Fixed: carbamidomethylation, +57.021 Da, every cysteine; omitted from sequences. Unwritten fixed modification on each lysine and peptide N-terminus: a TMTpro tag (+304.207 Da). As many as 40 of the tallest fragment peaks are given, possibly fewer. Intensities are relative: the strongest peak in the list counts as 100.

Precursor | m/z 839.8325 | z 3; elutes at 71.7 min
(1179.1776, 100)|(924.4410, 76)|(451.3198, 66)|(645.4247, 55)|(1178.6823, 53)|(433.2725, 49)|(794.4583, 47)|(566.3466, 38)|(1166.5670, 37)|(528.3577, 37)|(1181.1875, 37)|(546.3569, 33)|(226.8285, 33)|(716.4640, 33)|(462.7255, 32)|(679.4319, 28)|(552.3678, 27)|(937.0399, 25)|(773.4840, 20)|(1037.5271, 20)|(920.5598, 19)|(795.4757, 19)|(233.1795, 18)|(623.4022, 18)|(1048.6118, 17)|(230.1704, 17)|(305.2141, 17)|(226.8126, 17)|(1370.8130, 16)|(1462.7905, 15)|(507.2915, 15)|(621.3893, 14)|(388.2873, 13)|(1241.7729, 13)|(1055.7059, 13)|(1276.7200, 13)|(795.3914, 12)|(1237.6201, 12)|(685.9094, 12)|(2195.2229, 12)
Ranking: {"QLVAGFQVEADKATK": 0.99}
Chemical formula: C95[13C]21H192N22[15N]6O32
Calculated monoisotopic mass: 2516.4784 Da
Precursor error: -1.1 ppm
Cleavages seen: 13 of 14
Protein: Aconitate hydratase (acnA, Q6MIH9)
Location: 397-411
Protein's organism: Bdellovibrio bacteriovorus
Neutral mass: 2516.476 Da
Labelled peaks:
  305.2141 tag ion
  433.2725 b1
  451.3198 y1
  528.3577 y4 2+
  546.3569 b2
  552.3678 y2
  621.3893 y6 2+
  623.4022 y3
  645.4247 b3
  685.9094 y7 2+
  716.4640 b4
  773.4840 b5
  920.5598 b6
  937.0399 y12 2+
  1048.6118 b7
  1055.7059 y4
  1241.7729 y6
  1276.7200 b9
  1370.8130 y7
  1462.7905 b11
Further peaks fit a co-eluting peptide: MASSNEIEIGDDGVDLDK (3+), giving b2 507.2915, y2 566.3466, y3 679.4319, y4 794.4583, b6 924.4410, b7 1037.5271, b8 1166.5670, y9 1237.6201

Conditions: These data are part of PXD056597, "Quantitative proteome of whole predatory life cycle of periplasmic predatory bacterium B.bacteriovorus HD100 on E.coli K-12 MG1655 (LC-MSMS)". organism=Bdellovibrio bacteriovorus HD100. The sample: strain: HD100 and K-12 MG1655; material: cell pellet; genotype: wild type; medium: Ca/HEPES buffer. Cleavage enzyme: trypsin. What were the spectra measured on? Orbitrap Fusion Lumos.